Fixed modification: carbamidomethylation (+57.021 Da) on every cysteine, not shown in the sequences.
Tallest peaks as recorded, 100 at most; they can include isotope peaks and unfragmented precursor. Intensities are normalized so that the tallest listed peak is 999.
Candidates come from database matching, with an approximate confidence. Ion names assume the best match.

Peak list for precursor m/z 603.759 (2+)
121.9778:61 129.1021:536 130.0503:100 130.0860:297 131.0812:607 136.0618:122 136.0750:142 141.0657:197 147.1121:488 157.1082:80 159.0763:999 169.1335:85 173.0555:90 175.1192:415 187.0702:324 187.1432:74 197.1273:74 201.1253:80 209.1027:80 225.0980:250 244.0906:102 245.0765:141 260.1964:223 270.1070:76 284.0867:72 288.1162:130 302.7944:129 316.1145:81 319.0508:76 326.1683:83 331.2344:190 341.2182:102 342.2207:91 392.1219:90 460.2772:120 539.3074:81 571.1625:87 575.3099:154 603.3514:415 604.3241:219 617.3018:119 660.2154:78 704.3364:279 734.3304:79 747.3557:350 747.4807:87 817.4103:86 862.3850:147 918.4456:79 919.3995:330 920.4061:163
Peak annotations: b2 at 159.08, a2 at 131.08, y1-18 at 129.10, y1 at 147.11, y7 at 747.36, y9 at 919.40, internal GE at 187.07, y1-17 at 130.09, y2 at 260.20, b2-18 at 141.07, y3 at 331.23, y9 isotope at 920.41, y5 at 575.31, y8 at 862.39, internal DE at 245.08, b3 at 288.12, y4 at 460.28, internal GEG at 244.09, internal GD at 173.06, internal DEA at 316.11, b3-18 at 270.11
Candidate: TGEGDGDDEALK, probability 0.99
Modified residues: none | Theoretical neutral mass: 1205.5048 Da | Explained intensity: 60% | Bonds covered: 9 of 11 | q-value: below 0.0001 | From protein: Tellurite resistance protein (terD, B4EW72) | Taxon: Proteus mirabilis | Measured neutral mass: 1205.503 Da

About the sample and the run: Species listed for the study: Candida albicans and Proteus mirabilis HI4320. Conditions of this sample: strain: HI4320; medium: KBM cell culture medium; treatment: none (unconditioned medium); time: 5 h. The digesting enzyme was trypsin. Tandem mass spectra were obtained on Q Exactive HF.